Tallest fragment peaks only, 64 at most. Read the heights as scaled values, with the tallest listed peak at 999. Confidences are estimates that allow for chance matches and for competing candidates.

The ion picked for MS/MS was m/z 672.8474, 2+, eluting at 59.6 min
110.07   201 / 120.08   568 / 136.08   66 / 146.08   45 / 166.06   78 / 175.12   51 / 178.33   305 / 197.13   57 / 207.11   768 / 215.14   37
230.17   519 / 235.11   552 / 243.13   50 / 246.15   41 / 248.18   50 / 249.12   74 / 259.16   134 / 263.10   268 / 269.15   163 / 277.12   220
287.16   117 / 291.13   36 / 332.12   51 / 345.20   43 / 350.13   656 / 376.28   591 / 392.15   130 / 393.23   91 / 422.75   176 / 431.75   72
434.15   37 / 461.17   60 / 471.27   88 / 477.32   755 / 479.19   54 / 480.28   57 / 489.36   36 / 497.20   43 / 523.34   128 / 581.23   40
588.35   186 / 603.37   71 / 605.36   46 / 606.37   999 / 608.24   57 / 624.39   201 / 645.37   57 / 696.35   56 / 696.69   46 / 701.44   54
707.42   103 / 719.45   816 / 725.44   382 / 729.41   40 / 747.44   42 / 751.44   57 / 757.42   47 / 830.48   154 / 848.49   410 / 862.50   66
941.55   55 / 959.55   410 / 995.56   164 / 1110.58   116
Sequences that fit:
* SFDFEIETK[+229.1629] (confidence 0.99)
Precursor mass error: -0.7 ppm
Matched intensity: 68%
Bond coverage: 7 of 8
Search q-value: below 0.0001
Protein: FACT complex subunit SSRP1 (SSRP1, Q08945)
Organism: Homo sapiens
Observed mass: 1343.680 Da
Residues the ladder does not order: S1-F2
What each peak is:
y1	376.28
y2	477.32
y3	606.37
y4	719.45
y5	848.49
y6	995.56
y7	1110.58
b2	235.11
b3	350.13
b4	497.20
y3-H2O	588.35
y4-H2O	701.44
y5-H2O	830.48
b3-H2O	332.12
b5-H2O	608.24
a2	207.11
EI-CO internal	215.14
EI internal	243.13
FE-CO internal	249.12
FD internal	263.10
FE internal	277.12
DFE internal	392.15
immonium F	120.08
tag ion	230.17

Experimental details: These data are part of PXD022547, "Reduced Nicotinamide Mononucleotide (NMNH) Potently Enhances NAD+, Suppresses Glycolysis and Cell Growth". The sample material stems from Homo sapiens. Conditions of this sample: material: cultured cells. The enzyme used for digestion was trypsin. Fragmentation: HCD; instrument: Orbitrap Fusion Lumos.